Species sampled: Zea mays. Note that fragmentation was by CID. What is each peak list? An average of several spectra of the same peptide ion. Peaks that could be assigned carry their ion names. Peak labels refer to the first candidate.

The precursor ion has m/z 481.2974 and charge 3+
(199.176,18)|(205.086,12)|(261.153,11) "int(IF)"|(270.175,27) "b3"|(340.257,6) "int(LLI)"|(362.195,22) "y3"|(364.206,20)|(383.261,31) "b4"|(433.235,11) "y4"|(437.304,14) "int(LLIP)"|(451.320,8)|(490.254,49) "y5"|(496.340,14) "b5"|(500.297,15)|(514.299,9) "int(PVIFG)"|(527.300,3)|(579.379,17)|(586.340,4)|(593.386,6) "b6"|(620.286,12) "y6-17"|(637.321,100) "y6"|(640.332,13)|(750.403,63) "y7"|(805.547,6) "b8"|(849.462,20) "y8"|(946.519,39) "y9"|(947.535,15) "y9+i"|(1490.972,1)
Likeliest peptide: GVLLIPVIFGASQK
Estimated probability: 99%
Competing matches: none in contention
Formula: C69H116N16O17; Bond coverage: 9 of 13